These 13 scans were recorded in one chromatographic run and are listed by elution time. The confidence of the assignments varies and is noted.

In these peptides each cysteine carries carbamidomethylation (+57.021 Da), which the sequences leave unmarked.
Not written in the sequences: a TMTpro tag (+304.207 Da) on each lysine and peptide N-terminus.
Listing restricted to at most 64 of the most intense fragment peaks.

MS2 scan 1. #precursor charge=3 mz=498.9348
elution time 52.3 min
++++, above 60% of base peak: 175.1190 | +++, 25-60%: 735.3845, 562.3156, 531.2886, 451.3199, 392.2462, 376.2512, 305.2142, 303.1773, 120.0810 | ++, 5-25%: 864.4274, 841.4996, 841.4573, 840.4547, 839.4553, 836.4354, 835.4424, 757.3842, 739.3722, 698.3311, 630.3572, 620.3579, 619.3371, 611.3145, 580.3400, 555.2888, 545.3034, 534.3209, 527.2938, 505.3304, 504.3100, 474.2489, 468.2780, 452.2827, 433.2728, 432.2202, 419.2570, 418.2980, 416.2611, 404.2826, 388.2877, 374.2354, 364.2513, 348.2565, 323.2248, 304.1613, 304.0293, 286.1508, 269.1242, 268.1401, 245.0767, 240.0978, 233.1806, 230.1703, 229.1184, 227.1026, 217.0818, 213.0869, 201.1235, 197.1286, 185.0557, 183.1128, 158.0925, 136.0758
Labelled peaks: 175.12 y1, 303.18 y2, 432.22 y3, 531.29 y4, 630.36 y5, 392.25 b1, 505.33 b2, 620.36 b3, 735.38 b4, 864.43 b5, 158.09 y1-NH3, 286.15 y2-NH3, 364.25 a1, 836.44 a5, 305.21 tag ion
Matches: {"SIDDEVVEQR via the M+1 peak": 0.90}
Calculated mass: 1492.7694 Da
From protein: 5'-AMP-activated protein kinase catalytic subunit alpha-2 (Prkaa2, Q09137)
Position in protein: 471-480
Neutral mass: 1493.783 Da (M+1 peak)

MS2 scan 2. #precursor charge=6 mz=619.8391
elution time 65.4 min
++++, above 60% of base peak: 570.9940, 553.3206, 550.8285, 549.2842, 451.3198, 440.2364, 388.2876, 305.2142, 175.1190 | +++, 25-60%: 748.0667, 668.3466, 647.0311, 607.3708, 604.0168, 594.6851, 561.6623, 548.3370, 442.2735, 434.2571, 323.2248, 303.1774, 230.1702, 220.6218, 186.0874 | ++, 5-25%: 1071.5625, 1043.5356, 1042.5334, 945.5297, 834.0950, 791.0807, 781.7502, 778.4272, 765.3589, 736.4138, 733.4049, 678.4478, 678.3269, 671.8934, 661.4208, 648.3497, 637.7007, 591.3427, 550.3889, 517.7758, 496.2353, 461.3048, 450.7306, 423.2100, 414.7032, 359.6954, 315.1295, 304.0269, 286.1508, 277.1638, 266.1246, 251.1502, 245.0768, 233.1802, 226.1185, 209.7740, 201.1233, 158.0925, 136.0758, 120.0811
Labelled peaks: 175.12 y1, 303.18 y2, 440.24 y3, 220.62 y3(2+), 553.32 y4, 277.16 y4(2+), 668.35 y5, 550.83 y6(2+), 607.37 y7(2+), 671.89 y8(2+), 736.41 y9(2+), 434.26 b1, 549.28 b2, 678.33 b3, 765.36 b4, 517.78 b6(2+), 570.99 b9(3+), 604.02 b10(3+), 647.03 b11(3+), 748.07 b14(3+), 791.08 b15(3+), 834.10 b16(3+), 158.09 y1-NH3, 286.15 y2-NH3, 423.21 y3-NH3, 201.12 internal SI, 245.08 internal DE, 251.15 internal LH, 266.12 internal HQ, 548.34 internal KD, 661.42 internal KVE, 120.08 F immonium, 305.21 tag ion
Matches: {"EDESIRPFKVETSDEEIKDLHQR via the M+1 peak": 0.99}
Calculated mass: 3711.9890 Da
Neutral mass: 3712.991 Da (M+1 peak)

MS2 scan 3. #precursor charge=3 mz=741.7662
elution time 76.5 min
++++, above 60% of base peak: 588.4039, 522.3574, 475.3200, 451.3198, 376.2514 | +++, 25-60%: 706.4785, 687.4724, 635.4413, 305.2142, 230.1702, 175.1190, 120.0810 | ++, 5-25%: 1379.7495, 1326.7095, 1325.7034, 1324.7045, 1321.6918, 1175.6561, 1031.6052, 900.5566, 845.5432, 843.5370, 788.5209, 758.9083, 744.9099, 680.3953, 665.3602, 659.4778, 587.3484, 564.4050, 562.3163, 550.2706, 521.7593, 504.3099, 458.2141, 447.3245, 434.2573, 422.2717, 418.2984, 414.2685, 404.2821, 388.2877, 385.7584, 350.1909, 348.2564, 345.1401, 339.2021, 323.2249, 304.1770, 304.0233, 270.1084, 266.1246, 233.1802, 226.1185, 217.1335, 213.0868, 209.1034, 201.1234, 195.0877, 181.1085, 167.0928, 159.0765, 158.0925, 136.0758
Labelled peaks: 451.32 y1, 522.36 y2, 635.44 y3, 706.48 y4, 843.54 y5, 422.27 y5(2+), 900.56 y6, 376.25 b1, 475.32 b2, 588.40 b3, 687.47 b4, 788.52 b5, 845.54 b6, 1031.61 b8, 1175.66 b10, 1379.75 b12, 758.91 b13(2+), 348.26 a1, 447.32 a2, 659.48 a4, 159.08 internal TG, 167.09 internal GH-CO, 181.11 internal HA-CO, 195.09 internal GH, 201.12 internal VT, 209.10 internal HA, 266.12 internal GHA, 345.14 internal TGAD, 120.08 F immonium, 305.21 tag ion
Matches: {"AVLVTGADSGFGHALAK via the M+1 peak": 0.99}
Calculated mass: 2221.2716 Da
From protein: Estradiol 17-beta-dehydrogenase 2 (Hsd17b2, Q62730)
Position in protein: 85-101
Neutral mass: 2222.277 Da (M+1 peak)

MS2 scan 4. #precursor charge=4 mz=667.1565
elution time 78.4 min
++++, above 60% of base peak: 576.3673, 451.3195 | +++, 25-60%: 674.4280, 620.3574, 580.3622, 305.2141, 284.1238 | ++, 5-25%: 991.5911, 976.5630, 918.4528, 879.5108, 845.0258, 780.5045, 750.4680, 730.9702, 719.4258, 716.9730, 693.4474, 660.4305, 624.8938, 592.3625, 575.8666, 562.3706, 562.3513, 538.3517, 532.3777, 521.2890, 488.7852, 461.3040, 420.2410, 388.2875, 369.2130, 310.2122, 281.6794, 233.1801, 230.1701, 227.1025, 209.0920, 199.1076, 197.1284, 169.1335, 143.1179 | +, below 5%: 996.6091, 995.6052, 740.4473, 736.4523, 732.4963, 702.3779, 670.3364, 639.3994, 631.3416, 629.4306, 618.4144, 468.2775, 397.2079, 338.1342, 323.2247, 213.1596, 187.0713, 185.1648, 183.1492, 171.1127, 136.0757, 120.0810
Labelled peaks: 451.32 y1, 580.36 y2, 693.45 y3, 750.47 y4, 879.51 y5, 976.56 y6, 488.79 y6(2+), 420.24 b1, 521.29 b2, 620.36 b3, 719.43 b4, 576.37 b5(2+), 624.89 b6(2+), 674.43 b7(2+), 730.97 b8(2+), 780.50 b9(2+), 845.03 b10(2+), 562.35 y2-H2O, 281.68 y2-H2O(2+), 592.36 a3, 143.12 internal GI-CO, 169.13 internal PV-CO, 171.11 internal GI, 185.16 internal VI-CO, 187.07 internal EG, 197.13 internal PV, 199.11 internal EP-CO, 209.09 internal EP-H2O, 213.16 internal VI, 227.10 internal EP, 284.12 internal PEG, 310.21 internal PVI, 397.21 internal PEGI, 532.38 internal VK, 629.43 internal VKP, 732.50 internal TVVK, 305.21 tag ion
Matches: {"DTVVKPVIVEPEGIEK via the M+1 peak": 0.99}
Calculated mass: 2663.5931 Da
Neutral mass: 2664.597 Da (M+1 peak)

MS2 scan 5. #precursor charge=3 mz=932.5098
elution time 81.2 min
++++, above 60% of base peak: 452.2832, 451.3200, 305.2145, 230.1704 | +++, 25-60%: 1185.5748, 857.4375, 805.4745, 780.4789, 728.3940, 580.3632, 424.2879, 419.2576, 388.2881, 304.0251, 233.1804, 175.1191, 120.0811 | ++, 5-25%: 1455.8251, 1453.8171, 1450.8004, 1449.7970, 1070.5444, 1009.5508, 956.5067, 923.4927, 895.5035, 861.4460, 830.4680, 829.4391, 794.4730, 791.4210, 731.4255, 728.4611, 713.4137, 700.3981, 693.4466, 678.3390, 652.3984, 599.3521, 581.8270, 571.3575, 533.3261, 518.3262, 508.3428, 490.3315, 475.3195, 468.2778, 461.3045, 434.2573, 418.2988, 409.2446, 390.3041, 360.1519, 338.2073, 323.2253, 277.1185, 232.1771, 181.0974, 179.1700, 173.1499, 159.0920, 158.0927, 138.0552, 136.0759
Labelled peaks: 451.32 y1, 580.36 y2, 693.45 y3, 780.48 y4, 895.50 y5, 1009.55 y6, 805.47 y9(2+), 452.28 b1, 599.35 b2, 728.39 b3, 857.44 b4, 956.51 b5, 1070.54 b6, 1185.57 b7, 424.29 a1, 571.36 a2, 700.40 a3, 829.44 a4, 277.12 internal FE, 830.47 internal PAKND, 120.08 F immonium, 305.21 tag ion
Matches: {"FFEEVNDPAKNDSLEK via the M+1 peak": 0.99}
Calculated mass: 2793.5007 Da
From protein: Very long-chain specific acyl-CoA dehydrogenase, mitochondrial (Acadvl, P45953)
Position in protein: 112-127
Neutral mass: 2794.508 Da (M+1 peak)

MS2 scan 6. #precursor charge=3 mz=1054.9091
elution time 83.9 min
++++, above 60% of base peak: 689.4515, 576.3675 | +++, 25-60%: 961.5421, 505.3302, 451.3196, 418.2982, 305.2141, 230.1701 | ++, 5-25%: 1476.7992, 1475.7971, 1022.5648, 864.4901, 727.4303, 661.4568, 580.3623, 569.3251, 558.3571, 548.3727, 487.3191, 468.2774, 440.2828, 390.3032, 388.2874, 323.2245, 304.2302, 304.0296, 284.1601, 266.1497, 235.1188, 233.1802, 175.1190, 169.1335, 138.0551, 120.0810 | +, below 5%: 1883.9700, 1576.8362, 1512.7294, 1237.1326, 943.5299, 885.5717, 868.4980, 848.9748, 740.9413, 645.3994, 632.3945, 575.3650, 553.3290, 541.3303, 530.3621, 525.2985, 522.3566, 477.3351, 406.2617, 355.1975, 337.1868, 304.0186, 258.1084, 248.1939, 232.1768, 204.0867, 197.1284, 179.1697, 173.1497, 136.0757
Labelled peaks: 451.32 y1, 580.36 y2, 727.43 y3, 864.49 y4, 961.54 y5, 740.94 y7(2+), 848.97 y9(2+), 1237.13 y16(2+), 418.30 b1, 505.33 b2, 576.37 b3, 689.45 b4, 885.57 b6, 943.53 y5-H2O, 487.32 b2-H2O, 558.36 b3-H2O, 390.30 a1, 477.34 a2, 548.37 a3, 661.46 a4, 169.13 internal PV-CO, 197.13 internal PV, 235.12 internal PH, 266.15 internal PVS-H2O, 284.16 internal PVS, 355.20 internal PVSA, 530.36 internal KP, 120.08 F immonium, 305.21 tag ion
Matches: {"LSAIPVSAFCDSESKPHFEK via the M+1 peak": 0.99}
Calculated mass: 3160.7049 Da
Neutral mass: 3161.705 Da (M+1 peak)

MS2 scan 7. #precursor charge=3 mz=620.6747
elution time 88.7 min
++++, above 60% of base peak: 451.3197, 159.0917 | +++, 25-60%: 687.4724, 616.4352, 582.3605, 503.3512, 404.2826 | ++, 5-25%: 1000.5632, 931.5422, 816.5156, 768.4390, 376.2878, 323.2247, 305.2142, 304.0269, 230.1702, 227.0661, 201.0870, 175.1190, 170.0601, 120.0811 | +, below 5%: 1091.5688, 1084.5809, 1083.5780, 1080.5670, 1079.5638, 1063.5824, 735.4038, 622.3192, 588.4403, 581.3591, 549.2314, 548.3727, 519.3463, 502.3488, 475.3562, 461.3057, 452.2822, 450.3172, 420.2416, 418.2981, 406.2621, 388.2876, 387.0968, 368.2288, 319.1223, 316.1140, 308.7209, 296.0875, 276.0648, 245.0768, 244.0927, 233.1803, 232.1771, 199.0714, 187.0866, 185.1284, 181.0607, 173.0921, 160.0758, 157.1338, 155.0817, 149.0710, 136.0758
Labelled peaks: 451.32 y1, 582.36 y2, 768.44 y3, 404.28 b1, 503.35 b2, 616.44 b3, 687.47 b4, 816.52 b5, 931.54 b6, 1091.57 b7, 376.29 a1, 475.36 a2, 588.44 a3, 1063.58 a7, 157.13 internal LA-CO, 173.09 internal AE-CO, 185.13 internal LA, 201.09 internal AE, 227.07 internal ED-H2O, 245.08 internal ED, 276.06 internal DC, 316.11 internal AED, 159.09 W immonium, 305.21 tag ion
Matches: {"VVLAEDCWMK via the M+1 peak": 0.99}
Calculated mass: 1857.9978 Da
From protein: Guanidino acid hydrolase, mitochondrial (Agmat, Q0D2L3)
Position in protein: 245-254
Neutral mass: 1859.002 Da (M+1 peak)

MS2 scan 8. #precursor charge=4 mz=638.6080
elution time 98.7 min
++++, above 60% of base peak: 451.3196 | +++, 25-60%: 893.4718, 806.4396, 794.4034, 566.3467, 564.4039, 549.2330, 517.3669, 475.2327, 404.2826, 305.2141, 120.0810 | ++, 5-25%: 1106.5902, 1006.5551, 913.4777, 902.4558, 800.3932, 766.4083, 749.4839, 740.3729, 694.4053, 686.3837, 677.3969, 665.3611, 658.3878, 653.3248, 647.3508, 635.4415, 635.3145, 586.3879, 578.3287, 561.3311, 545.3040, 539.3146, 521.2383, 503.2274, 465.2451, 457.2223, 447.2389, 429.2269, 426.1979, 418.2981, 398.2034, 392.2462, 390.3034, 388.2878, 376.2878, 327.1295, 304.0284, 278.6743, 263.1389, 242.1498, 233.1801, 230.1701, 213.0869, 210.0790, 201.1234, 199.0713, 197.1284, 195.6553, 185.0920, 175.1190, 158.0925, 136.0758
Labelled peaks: 451.32 y1, 564.40 y2, 635.44 y3, 749.48 y4, 539.31 y7(2+), 418.30 b1, 578.33 b2, 665.36 b3, 794.40 b4, 893.47 b5, 1006.56 b6, 647.35 b3-H2O, 390.30 a1, 766.41 a4, 327.13 internal PDN, 426.20 internal PDNV, 305.21 tag ion
Matches: {"ICSEVLQLEPDNVNALK via the M+1 peak": 0.98}
Calculated mass: 2549.4020 Da
From protein: DnaJ homolog subfamily C member 3 (Dnajc3, Q9R0T3)
Position in protein: 328-344
Neutral mass: 2550.403 Da (M+1 peak)

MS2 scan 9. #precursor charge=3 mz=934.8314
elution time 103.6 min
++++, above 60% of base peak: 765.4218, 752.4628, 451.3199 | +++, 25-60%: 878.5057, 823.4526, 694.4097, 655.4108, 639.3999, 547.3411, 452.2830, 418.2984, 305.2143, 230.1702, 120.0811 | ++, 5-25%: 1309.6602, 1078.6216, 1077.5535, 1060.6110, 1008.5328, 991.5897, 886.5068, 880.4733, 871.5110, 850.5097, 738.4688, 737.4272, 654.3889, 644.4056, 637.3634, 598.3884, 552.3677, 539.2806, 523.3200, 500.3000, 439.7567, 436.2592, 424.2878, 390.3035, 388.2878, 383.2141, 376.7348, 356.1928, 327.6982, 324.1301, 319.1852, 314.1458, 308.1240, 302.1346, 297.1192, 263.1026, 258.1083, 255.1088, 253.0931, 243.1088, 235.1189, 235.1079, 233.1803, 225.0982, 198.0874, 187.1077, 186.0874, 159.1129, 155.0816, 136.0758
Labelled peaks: 451.32 y1, 598.39 y2, 655.41 y3, 752.46 y4, 376.73 y4(2+), 452.28 b1, 523.32 b2, 637.36 b3, 765.42 b4, 878.51 b5, 991.59 b6, 1078.62 b7, 1060.61 b7-H2O, 424.29 a1, 737.43 a4, 850.51 a5, 155.08 internal PG, 186.09 internal AN, 225.10 internal DH-CO, 235.12 internal HP, 243.11 internal NQ, 253.09 internal DH, 258.11 internal GAE, 308.12 internal SYG, 314.15 internal ANQ, 324.13 internal ADH, 356.19 internal NQI, 120.08 F immonium, 136.08 Y immonium, 305.21 tag ion
Matches: {"FANQILSYGAELDADHPGFK via the M+1 peak": 0.99}
Calculated mass: 2800.4681 Da
From protein: Phenylalanine-4-hydroxylase (Pah, P04176)
Position in protein: 131-150
Neutral mass: 2801.472 Da (M+1 peak)

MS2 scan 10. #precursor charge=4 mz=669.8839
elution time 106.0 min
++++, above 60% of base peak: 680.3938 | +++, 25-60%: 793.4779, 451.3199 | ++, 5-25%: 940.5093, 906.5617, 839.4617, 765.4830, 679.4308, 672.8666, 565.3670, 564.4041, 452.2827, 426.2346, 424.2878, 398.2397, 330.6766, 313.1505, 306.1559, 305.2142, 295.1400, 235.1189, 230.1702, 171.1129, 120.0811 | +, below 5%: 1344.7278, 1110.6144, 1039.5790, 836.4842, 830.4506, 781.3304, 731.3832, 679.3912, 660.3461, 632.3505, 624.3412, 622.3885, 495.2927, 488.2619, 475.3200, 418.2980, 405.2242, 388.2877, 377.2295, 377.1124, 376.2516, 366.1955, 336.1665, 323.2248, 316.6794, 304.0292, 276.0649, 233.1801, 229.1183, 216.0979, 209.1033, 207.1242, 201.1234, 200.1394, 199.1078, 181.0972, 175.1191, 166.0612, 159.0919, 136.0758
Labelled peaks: 451.32 y1, 564.40 y2, 679.43 y3, 839.46 y4, 940.51 y5, 1039.58 y6, 1110.61 y7, 624.34 y8(2+), 1344.73 y9, 672.87 y9(2+), 452.28 b1, 565.37 b2, 680.39 b3, 793.48 b4, 906.56 b5, 424.29 a1, 765.48 a4, 171.11 internal AV, 181.10 internal PT-H2O, 199.11 internal PT, 201.12 internal VT, 207.12 internal PH-CO, 209.10 internal HA, 216.10 internal TN, 229.12 internal ID, 235.12 internal PH, 276.06 internal CD, 295.14 internal PTN-H2O, 306.16 internal PHA, 313.15 internal PTN, 377.11 internal TCD, 405.22 internal PHAV, 426.23 internal IPTN, 660.35 internal PTNLPH, 120.08 F immonium, 305.21 tag ion
Matches: {"FIDLIPTNLPHAVTCDIK via the M+1 peak": 0.99}
Calculated mass: 2674.5013 Da
Neutral mass: 2675.506 Da (M+1 peak)

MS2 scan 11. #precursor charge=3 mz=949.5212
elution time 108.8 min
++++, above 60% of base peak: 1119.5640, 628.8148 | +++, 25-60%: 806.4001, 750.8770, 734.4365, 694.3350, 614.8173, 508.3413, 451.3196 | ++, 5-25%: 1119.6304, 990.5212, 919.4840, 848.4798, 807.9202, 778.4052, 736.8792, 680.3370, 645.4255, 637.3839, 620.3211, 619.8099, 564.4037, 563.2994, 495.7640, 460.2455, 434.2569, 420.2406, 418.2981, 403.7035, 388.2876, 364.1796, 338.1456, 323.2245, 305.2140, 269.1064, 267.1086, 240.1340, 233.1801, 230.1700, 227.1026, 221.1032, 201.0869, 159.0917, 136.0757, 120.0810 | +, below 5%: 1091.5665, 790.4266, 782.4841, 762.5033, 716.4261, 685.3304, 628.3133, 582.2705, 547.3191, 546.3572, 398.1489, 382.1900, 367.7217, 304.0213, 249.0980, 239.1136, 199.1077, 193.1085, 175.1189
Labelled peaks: 451.32 y1, 508.34 y2, 637.38 y3, 734.44 y4, 367.72 y4(2+), 848.48 y5, 1119.63 y8, 434.26 b1, 563.30 b2, 620.32 b3, 806.40 b4, 919.48 b5, 990.52 b6, 1119.56 b7, 628.81 b8(2+), 694.34 b9(2+), 750.88 b10(2+), 716.43 y4-H2O, 619.81 b8-H2O(2+), 685.33 b9-H2O(2+), 778.41 a4, 1091.57 a7, 199.11 internal PE-CO, 201.09 internal AE, 227.10 internal PE, 239.11 internal EH-CO, 249.10 internal EH-H2O, 267.11 internal EH, 269.11 internal HM, 338.15 internal AEH, 382.19 internal HML, 398.15 internal EHM, 159.09 W immonium, 305.21 tag ion
Matches: {"EEGWLAEHMLILGITNPEGK via the M+1 peak": 0.99}
Calculated mass: 2844.5341 Da
From protein: Phosphoenolpyruvate carboxykinase, cytosolic [GTP] (Pck1, P07379)
Position in protein: 257-276
Neutral mass: 2845.542 Da (M+1 peak)

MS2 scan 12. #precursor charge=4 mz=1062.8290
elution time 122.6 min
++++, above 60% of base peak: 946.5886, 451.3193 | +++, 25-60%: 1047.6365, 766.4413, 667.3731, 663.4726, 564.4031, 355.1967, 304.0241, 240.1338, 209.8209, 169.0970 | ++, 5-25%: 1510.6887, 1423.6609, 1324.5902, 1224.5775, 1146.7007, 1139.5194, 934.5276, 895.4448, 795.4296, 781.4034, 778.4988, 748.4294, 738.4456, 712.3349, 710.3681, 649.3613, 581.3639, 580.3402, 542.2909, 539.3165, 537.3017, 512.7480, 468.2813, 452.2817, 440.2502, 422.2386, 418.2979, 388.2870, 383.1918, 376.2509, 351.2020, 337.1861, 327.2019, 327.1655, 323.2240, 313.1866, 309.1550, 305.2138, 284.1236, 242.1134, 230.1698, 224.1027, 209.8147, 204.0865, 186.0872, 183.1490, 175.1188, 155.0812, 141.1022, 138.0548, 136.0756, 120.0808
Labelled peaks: 1047.64 y7, 376.25 b1, 795.43 b5, 1224.58 b9, 120.08 F immonium, 305.21 tag ion
Matches: {"ASFANEDGQVSPGSLLLAGAIAGMPAASLVTPADVIKT": 0.60}
Neutral mass: 4247.287 Da

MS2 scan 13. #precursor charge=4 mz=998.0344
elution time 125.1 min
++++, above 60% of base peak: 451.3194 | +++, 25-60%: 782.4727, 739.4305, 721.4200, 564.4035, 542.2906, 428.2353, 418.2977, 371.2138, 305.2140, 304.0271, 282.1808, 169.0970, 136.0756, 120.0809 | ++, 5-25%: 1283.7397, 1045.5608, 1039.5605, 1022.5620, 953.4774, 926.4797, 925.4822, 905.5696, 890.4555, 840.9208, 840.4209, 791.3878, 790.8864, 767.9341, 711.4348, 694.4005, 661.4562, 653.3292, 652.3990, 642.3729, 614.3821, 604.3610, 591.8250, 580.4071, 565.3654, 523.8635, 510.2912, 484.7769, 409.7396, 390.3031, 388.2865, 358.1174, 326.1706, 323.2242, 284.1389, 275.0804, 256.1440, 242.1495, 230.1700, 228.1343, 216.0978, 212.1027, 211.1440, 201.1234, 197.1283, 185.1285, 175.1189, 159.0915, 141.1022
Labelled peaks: 451.32 y1, 564.40 y2, 905.57 y5, 1283.74 y9, 642.37 y9(2+), 418.30 b1, 565.37 b2, 652.40 b3, 739.43 b4, 1022.56 b6, 721.42 b4-H2O, 390.30 a1, 711.43 a4, 282.18 internal PAI, 510.29 internal PAIID, 120.08 F immonium, 136.08 Y immonium, 159.09 W immonium, 305.21 tag ion
Matches: {"LFSSPWLQVCNTFPAIIDYFPGSHNQVLK via the M+2 peak": 0.85}
Calculated mass: 3986.1050 Da
From protein: Cytochrome P450 2C11 (Cyp2c11, P08683)
Position in protein: 207-235
Neutral mass: 3988.108 Da (M+2 peak)

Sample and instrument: The analysed material came from Rattus norvegicus. Male Wistar rats were fed the direct thyroid toxicant propylthiouracil or the indirect toxicant phenytoin at two doses for 2 or 4 weeks, or 4 weeks plus 2 weeks recovery, with vehicle-diet controls, to study thyroid toxicity by multi-omics. Liver and thyroid proteomes were measured in TMTpro 16-plex mixes, each combining treatment groups, controls and a pooled reference. The runs here are the two fractions of one liver TMT mix. Recorded for this sample: strain: Wistar (RjHan:WI), male; material: liver; fraction: 2. Digested with trypsin. Spectra were acquired by HCD fragmentation; the instrument was Q Exactive HF.